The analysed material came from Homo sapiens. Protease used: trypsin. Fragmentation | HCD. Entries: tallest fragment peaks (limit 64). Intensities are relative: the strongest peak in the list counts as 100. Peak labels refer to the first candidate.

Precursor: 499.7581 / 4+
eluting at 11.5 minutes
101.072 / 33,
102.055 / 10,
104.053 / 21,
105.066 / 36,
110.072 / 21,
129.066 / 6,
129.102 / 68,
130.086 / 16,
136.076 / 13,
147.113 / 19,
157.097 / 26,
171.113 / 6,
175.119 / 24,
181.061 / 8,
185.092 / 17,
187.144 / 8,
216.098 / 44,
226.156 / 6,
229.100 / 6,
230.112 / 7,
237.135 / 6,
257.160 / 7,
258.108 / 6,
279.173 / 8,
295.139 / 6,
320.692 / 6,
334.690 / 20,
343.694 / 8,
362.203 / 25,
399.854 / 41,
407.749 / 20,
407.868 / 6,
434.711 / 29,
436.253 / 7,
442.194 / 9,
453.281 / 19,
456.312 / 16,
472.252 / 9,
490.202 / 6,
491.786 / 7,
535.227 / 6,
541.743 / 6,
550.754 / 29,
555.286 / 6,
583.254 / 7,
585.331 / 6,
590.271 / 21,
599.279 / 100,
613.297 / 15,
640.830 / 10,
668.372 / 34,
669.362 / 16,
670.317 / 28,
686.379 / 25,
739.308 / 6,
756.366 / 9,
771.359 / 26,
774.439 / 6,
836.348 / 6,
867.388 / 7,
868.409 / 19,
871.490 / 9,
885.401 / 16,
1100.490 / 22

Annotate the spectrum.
[(147.11, "y1"), (362.20, "y3"), (756.37, "y6"), (885.40, "y7"), (1100.49, "y9"), (550.75, "y9^2+"), (599.28, "y10^2+"), (399.85, "y10^3+"), (216.10, "b2"), (472.25, "b4"), (585.33, "b5"), (686.38, "b6"), (343.69, "b6^2+"), (129.10, "y1-H2O"), (130.09, "y1-NH3"), (257.16, "y2-H2O"), (867.39, "y7-H2O"), (541.74, "y9-H2O^2+"), (590.27, "y10-H2O^2+"), (668.37, "b6-H2O"), (669.36, "b6-NH3"), (334.69, "b6-H2O^2+"), (157.10, "internal PS-CO"), (185.09, "internal PS"), (230.11, "internal QE-CO"), (258.11, "internal QE"), (442.19, "internal PSQE"), (101.07, "immonium Q"), (102.06, "immonium E"), (110.07, "immonium H")]

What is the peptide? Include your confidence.
1. SQKQITIPSQEQEHSQK: 99%

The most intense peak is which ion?
Ion y10^2+ is the peak at m/z 599.279: the last 10 residues (PSQEQEHSQK), charge 2+.

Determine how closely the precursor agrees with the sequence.
Calculated m/z 499.7578 implies an error of +0.6 ppm.

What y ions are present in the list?
y1, y3, y6, y7, y9 and y10.